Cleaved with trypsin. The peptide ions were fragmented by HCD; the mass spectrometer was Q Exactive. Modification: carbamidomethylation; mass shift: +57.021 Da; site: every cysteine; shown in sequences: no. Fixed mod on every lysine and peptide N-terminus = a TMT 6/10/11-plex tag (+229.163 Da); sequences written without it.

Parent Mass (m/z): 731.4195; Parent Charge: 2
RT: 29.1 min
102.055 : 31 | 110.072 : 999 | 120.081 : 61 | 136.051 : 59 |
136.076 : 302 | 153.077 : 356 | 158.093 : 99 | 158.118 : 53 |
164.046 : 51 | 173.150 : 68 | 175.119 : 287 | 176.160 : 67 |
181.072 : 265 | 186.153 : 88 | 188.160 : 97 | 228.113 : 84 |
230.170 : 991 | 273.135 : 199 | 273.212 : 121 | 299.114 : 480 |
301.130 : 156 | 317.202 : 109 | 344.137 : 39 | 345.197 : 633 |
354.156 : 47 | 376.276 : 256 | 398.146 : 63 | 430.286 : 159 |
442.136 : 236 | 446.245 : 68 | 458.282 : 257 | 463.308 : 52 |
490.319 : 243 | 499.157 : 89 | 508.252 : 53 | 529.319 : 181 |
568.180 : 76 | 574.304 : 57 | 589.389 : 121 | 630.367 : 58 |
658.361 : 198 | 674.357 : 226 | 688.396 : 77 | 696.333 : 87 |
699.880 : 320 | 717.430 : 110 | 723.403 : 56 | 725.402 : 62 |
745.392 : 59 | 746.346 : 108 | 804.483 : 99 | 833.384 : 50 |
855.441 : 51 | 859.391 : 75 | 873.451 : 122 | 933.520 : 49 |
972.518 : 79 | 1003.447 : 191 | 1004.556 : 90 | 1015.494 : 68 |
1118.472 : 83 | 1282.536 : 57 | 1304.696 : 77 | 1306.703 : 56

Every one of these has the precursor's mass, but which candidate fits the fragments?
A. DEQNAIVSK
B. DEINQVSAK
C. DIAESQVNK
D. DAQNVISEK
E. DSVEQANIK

C, DIAESQVNK. b and y ions with a match: 3 for A, 2 for B, 13 for C, 2 for D and 2 for E.

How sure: 99%
Peak assignments: 102.055 Imm-E, 230.170 whole tag, 317.202 a(1), 345.197 b(1), 376.276 y(1), 430.286 a(2), 458.282 b(2), 490.319 y(2), 529.319 b(3), 589.389 y(3), 630.367 a(4), 658.361 b(4), 745.392 b(5), 804.483 y(5), 855.441 b(6)-18, 873.451 b(6), 933.520 y(6), 972.518 b(7), 1004.556 y(7)